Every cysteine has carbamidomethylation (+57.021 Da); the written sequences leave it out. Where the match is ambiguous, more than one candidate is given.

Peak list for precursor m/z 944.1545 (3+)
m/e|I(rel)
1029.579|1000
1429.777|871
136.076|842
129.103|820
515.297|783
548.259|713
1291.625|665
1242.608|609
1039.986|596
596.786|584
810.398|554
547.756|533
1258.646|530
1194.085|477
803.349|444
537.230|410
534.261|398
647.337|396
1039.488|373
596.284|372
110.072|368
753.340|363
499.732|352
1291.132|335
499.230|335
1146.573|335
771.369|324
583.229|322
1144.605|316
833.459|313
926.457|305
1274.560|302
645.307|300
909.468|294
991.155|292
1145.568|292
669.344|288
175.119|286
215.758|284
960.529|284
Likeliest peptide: YKEWVDQNSPVLLNDPVLCDVAKK
Chance of being right: 60%
Next best: none
Precursor neutral mass: 2829.442 Da
Fragment annotation:
y9: 1029.58
immonium Y: 136.08
y1-H2O: 129.10
y9^2: 515.30
y11: 1258.65
y10: 1144.61
y7: 833.46

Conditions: The biological source of the sample is Mus musculus. Conditions of this sample: genotype: wild type; health: healthy. Protein digestion was performed with trypsin. Fragmentation: HCD; instrument: Q Exactive HF-X.